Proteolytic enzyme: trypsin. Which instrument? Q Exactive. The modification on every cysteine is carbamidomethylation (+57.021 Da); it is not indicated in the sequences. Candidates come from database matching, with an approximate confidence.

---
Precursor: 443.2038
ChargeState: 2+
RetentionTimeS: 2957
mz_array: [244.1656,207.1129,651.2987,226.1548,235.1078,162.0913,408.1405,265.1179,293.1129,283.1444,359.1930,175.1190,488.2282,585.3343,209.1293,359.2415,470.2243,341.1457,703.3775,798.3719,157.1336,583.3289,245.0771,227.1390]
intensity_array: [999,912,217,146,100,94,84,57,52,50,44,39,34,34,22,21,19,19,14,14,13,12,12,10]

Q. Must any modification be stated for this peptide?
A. Nope.

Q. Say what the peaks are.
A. 244.1656 -> y2, 359.1930 -> y3, 651.2987 -> y5, 798.3719 -> y6, 235.1078 -> b2, 226.1548 -> y2-H2O, 227.1390 -> y2-NH3, 470.2243 -> y4-H2O, 207.1129 -> a2, 245.0771 -> internal ED, 265.1179 -> internal YE-CO, 293.1129 -> internal YE, 408.1405 -> internal YED

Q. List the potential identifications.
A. SFYEDPK (0.99)

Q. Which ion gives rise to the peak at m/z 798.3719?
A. Ion: y6. m/z: 798.3719. Corresponds to the last 6 residues (FYEDPK), charge 1+.

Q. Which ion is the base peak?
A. Peak m/z 244.1656 -> y2: the last 2 residues (PK), charge 1+.

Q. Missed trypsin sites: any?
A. Count: 0.

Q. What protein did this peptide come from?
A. Probable cytochrome c1 (PA4429, Q9HVY6), residues 129 to 135.